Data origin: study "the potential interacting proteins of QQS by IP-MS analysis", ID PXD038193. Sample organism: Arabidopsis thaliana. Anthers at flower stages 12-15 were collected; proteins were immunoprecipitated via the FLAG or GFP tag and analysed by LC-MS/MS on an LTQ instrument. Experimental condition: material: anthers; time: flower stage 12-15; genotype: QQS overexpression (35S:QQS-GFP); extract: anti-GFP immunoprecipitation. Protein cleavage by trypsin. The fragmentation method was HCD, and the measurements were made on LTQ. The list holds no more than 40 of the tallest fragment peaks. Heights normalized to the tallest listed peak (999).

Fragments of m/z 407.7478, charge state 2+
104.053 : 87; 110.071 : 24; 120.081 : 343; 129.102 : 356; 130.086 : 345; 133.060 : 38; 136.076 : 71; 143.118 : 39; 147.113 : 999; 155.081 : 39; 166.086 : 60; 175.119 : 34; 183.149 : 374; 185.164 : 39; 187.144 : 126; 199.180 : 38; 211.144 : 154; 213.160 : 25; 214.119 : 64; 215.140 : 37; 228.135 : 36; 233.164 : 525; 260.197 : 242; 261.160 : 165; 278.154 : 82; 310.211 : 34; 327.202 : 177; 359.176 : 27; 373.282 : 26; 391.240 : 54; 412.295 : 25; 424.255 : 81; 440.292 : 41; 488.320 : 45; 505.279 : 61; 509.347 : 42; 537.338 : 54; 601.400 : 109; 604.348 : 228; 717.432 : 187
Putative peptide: PLVNLMK (99%)
Modifications: none | Chemical formula: C37H67N9O9S | Precursor error: +3.4 ppm | Share of listed intensity explained: 63% | Bonds covered: 6 of 6 | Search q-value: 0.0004 | Measured neutral mass: 813.481 Da | Termini: one end was not made by the enzyme
Annotation: 104.053 imm(M) | 129.102 y1-H2O | 130.086 y1-NH3 | 147.113 y1 | 183.149 a2 | 185.164 int LV-CO | 211.144 b2 | 213.160 int LV | 214.119 int VN | 228.135 int NL | 278.154 y2 | 310.211 b3 | 327.202 int LVN | 359.176 int NLM | 391.240 y3 | 424.255 b4 | 505.279 y4 | 509.347 a5 | 537.338 b5 | 604.348 y5 | 717.432 y6